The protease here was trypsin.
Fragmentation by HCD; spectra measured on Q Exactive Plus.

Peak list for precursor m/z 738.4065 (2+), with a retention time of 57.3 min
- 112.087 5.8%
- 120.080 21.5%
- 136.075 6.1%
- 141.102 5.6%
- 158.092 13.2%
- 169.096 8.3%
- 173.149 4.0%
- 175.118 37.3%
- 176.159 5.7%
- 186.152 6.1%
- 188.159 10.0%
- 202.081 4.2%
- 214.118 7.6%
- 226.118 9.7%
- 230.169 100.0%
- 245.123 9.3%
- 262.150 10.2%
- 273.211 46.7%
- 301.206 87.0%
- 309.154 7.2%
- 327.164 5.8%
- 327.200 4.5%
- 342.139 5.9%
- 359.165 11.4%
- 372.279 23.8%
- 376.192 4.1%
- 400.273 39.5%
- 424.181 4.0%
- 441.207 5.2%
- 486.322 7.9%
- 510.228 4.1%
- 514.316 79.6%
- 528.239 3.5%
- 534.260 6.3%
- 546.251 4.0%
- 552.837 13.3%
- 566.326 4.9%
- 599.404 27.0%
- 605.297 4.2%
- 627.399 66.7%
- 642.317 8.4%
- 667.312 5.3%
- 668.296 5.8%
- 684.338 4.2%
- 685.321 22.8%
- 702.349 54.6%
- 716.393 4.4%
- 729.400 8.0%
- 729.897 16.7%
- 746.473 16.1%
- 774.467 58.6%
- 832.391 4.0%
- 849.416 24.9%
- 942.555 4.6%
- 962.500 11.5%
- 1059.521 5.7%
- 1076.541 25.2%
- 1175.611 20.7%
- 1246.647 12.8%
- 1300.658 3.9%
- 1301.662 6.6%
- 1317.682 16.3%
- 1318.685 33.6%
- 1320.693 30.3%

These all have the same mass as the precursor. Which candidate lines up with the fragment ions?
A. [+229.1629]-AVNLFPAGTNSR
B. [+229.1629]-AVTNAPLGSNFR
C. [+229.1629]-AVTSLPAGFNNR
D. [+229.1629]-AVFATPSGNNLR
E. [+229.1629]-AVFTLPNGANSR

Candidate A, [+229.1629]-AVNLFPAGTNSR.

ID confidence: 0.99
Assigned peaks: 230.169 = cleaved tag, 301.206 = b1, 514.316 = b3, 627.399 = b4, 774.467 = b5, 702.349 = y7, 273.211 = a1, 400.273 = b2, 175.118 = y1, 599.404 = a4, 1076.541 = y10, 849.416 = y8, 372.279 = a2, 685.321 = y7-17, 120.080 = F immonium, 1175.611 = y11, 729.897 = precursor-17^2+, 746.473 = a5, 158.092 = y1-17, 962.500 = y9, 359.165 = y3-17, 262.150 = y2, 226.118 = int. PAG, 245.123 = y2-17, 169.096 = int. PA, 729.400 = precursor-18^2+, 486.322 = a3, 214.118 = int. VN, 534.260 = y5, 327.164 = int. PAGT, 112.087 = R-17 immonium, 1059.521 = y10-17, 141.102 = int. PA-28, 441.207 = int. PAGTN, 942.555 = b7, 327.200 = int. VNL, 202.081 = int. NS, 684.338 = y7-18, 605.297 = y6, 376.192 = y3, 832.391 = y8-17, 528.239 = int. PAGTNS